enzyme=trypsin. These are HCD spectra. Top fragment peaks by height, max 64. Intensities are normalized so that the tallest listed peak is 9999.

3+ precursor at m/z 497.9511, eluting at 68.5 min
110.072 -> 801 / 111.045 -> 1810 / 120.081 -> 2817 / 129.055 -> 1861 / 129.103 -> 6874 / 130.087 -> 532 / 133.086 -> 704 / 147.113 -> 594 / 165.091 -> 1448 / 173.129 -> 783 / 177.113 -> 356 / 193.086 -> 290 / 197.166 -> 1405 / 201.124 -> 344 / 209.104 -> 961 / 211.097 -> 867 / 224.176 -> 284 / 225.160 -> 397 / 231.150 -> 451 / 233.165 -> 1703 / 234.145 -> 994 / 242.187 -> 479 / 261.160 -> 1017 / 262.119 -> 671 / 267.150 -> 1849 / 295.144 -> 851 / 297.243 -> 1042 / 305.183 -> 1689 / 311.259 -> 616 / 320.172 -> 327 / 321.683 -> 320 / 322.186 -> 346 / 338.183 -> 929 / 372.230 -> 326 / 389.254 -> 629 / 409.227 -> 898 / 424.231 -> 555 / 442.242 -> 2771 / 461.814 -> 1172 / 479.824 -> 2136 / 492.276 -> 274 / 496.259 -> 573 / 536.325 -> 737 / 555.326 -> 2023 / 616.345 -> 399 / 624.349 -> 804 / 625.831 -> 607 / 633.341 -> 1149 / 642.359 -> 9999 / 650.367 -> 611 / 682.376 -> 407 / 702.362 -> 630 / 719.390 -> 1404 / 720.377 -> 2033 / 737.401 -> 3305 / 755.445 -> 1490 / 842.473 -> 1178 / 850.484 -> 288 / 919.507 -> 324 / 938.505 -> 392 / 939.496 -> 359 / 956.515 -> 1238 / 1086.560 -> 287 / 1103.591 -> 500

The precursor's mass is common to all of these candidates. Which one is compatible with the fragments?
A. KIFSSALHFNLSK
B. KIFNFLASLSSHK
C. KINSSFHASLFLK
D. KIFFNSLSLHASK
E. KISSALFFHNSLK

Answer D: KIFFNSLSLHASK. The counts of b and y ions that match are 7 for A, 8 for B, 4 for C, 19 for D and 4 for E.

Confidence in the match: 0.99
Peak identities: 110.072: Imm-H | 120.081: Imm-F | 129.103: y1-H2O | 130.087: y1-NH3 | 147.113: y1 | 173.129: internal SL-CO | 201.124: internal SL | 209.104: internal HA | 224.176: b2-H2O | 225.160: b2-NH3 | 233.165: internal IF-CO | 234.145: y2 | 242.187: b2 | 261.160: internal IF | 262.119: internal FN | 267.150: internal FF-CO | 295.144: internal FF | 305.183: y3 | 320.172: internal SLH-H2O | 321.683: y6++ | 322.186: internal LHA | 338.183: internal SLH | 372.230: b3-NH3 | 389.254: b3 | 424.231: y4-H2O | 442.242: y4 | 492.276: prec-NH3+++ | 536.325: b4 | 555.326: y5 | 624.349: y6-H2O | 625.831: y11++ | 633.341: b5-NH3 | 642.359: y6 | 650.367: b5 | 682.376: y12++ | 719.390: b6-H2O | 720.377: b6-NH3 | 737.401: b6 | 755.445: y7 | 842.473: y8 | 850.484: b7 | 919.507: b8-H2O | 938.505: y9-H2O | 939.496: y9-NH3 | 956.515: y9 | 1086.560: y10-NH3 | 1103.591: y10